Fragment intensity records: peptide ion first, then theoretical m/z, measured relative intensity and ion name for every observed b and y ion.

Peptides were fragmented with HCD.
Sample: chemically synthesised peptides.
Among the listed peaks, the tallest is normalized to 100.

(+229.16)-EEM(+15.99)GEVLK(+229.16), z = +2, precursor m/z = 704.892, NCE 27
376.276 100.00 y(1)
359.213 83.01 b(1)
488.255 83.01 b(2)
489.360 52.98 y(2)
588.428 50.00 y(3)
774.492 34.01 y(5)
920.423 26.00 b(6)
1033.507 23.00 b(7)
635.291 21.00 b(3)
821.355 21.00 b(5)
921.528 20.00 y(6)
1050.570 17.00 y(7)
692.312 11.00 b(4)

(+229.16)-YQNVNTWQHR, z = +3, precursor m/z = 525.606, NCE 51
393.234 100.00 b(1)
175.119 98.00 y(1)
521.292 83.01 b(2)
635.335 37.99 b(3)
312.178 18.01 y(2)
440.236 16.00 y(3)
626.316 10.00 y(4)
727.363 6.00 y(5)
734.403 4.00 b(4)
841.406 3.00 y(6)
848.446 2.00 b(5)
156.593 1.00 y(2)++

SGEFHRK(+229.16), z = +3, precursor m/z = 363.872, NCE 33
501.788 100.00 y(6)++
408.756 54.98 y(4)++
473.277 45.00 y(5)++
335.222 21.00 y(3)++
376.276 18.99 y(1)
145.061 12.00 b(2)
266.692 9.00 y(2)++
274.103 3.00 b(3)

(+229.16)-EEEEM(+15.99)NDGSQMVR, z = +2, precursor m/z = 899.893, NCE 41
677.340 100.00 y(6)
175.119 43.99 y(1)
746.341 37.01 b(4)
617.298 35.01 b(3)
359.213 32.01 b(1)
488.255 29.00 b(2)
620.318 9.00 y(5)
274.187 8.00 y(2)
906.410 8.00 y(8)
792.367 7.00 y(7)
405.228 6.00 y(3)
533.286 6.00 y(4)
893.376 5.00 b(5)

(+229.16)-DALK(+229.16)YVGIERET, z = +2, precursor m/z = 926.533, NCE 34
754.438 100.00 y(11)++
345.197 66.02 b(1)
867.004 34.01 b(11)++
405.209 30.00 y(3)
416.234 27.00 b(2)
802.482 23.00 b(10)++
603.368 20.00 b(7)++
724.432 20.00 b(9)++
966.489 18.01 y(8)
704.357 17.00 y(6)
574.858 16.00 b(6)++
886.576 16.00 b(4)
803.426 14.00 y(7)
659.910 13.00 b(8)++
1507.868 13.00 y(11)
529.318 11.00 b(3)
1049.640 11.00 b(5)
534.252 8.00 y(4)
1205.729 7.00 b(7)
662.377 5.00 y(9)++

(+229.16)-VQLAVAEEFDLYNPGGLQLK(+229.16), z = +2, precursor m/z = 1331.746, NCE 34
941.598 100.00 y(7)
740.487 52.98 b(5)
641.418 50.98 b(4)
376.276 45.00 y(1)
457.297 35.01 b(2)
570.381 34.01 b(3)
1055.641 29.00 y(8)
329.239 25.00 b(1)
489.360 24.00 y(2)
940.567 24.00 b(7)
617.418 23.00 y(3)
811.524 22.00 b(6)
1069.609 18.99 b(8)
1218.704 12.00 y(9)
787.524 11.00 y(5)
1722.926 11.00 y(13)
1444.788 9.00 b(11)
1721.895 8.00 b(13)
844.545 7.00 y(6)
1216.677 7.00 b(9)
730.502 6.00 y(4)
1607.852 5.00 b(12)
1446.815 4.00 y(11)

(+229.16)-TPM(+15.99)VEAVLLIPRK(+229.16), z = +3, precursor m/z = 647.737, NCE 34
331.218 100.00 b(1)
805.997 50.00 y(12)++
376.276 16.66 y(1)
569.897 16.66 y(8)++

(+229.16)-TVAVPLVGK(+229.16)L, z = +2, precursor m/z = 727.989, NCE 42
501.323 100.00 b(3)
430.286 41.99 b(2)
600.392 41.99 b(4)
855.586 39.99 y(6)
331.218 37.01 b(1)
546.381 27.00 y(3)
645.450 15.00 y(4)
489.360 8.00 y(2)
810.529 4.00 b(6)
954.655 4.00 y(7)
697.445 3.00 b(5)
758.534 3.00 y(5)
1025.692 3.00 y(8)
662.442 2.00 b(9)++
909.597 2.00 b(7)
1124.760 2.00 y(9)

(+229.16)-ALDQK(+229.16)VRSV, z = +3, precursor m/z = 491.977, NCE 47
529.318 100.00 b(3)
301.207 98.00 b(1)
414.291 46.00 b(2)
507.821 26.00 b(5)++
361.219 21.00 y(3)
205.118 18.01 y(2)
657.377 15.00 b(4)
460.288 11.00 y(4)
473.306 11.00 y(6)++
118.086 10.00 y(1)
557.355 7.00 b(6)++
1060.631 5.00 y(7)
587.361 3.00 y(8)++
530.819 2.00 y(7)++
409.276 1.00 y(5)++

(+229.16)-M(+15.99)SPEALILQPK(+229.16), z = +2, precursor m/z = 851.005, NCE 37
473.328 100.00 y(2)
376.276 15.00 y(1)
714.471 13.00 y(4)
601.387 10.00 y(3)
874.454 10.00 b(6)
377.206 9.00 b(1)
761.370 8.00 b(5)
1237.772 8.00 y(9)
827.555 7.00 y(5)
987.538 6.00 b(7)
464.238 5.00 b(2)
690.333 4.00 b(4)
940.639 3.00 y(6)
1011.676 3.00 y(7)
1100.622 3.00 b(8)
1228.681 2.00 b(9)
1324.804 2.00 y(10)

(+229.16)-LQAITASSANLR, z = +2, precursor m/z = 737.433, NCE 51
471.313 100.00 b(2)
542.350 85.99 b(3)
343.254 75.00 b(1)
175.119 71.00 y(1)
655.434 30.00 b(4)
756.482 15.00 b(5)
288.203 11.00 y(2)
827.519 5.00 b(6)
402.246 4.00 y(3)
473.283 4.00 y(4)
560.315 4.00 y(5)
718.384 4.00 y(7)
647.347 3.00 y(6)
819.432 3.00 y(8)
914.551 2.00 b(7)
932.516 2.00 y(9)
1003.553 1.00 y(10)

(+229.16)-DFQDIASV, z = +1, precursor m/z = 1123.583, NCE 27
735.351 100.00 b(4)
848.435 66.02 b(5)
919.472 64.99 b(6)
1006.504 27.00 b(7)
620.324 18.01 b(3)
345.197 12.00 b(1)
492.266 12.00 b(2)
779.393 1.00 y(7)

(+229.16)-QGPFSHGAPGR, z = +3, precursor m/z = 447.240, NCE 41
415.250 100.00 b(2)
457.252 81.01 y(5)
358.229 33.01 b(1)
659.371 25.00 b(4)
329.193 22.00 y(3)
175.119 18.01 y(1)
746.403 18.01 b(5)
594.311 16.00 y(6)
400.230 13.00 y(4)
297.659 11.00 y(6)++
681.343 10.00 y(7)
512.303 6.00 b(3)
470.746 4.00 b(7)++
828.411 4.00 y(8)
982.485 3.00 y(10)
120.081 2.00 imm(F)
232.140 2.00 y(2)
442.235 2.00 b(6)++
925.464 2.00 y(9)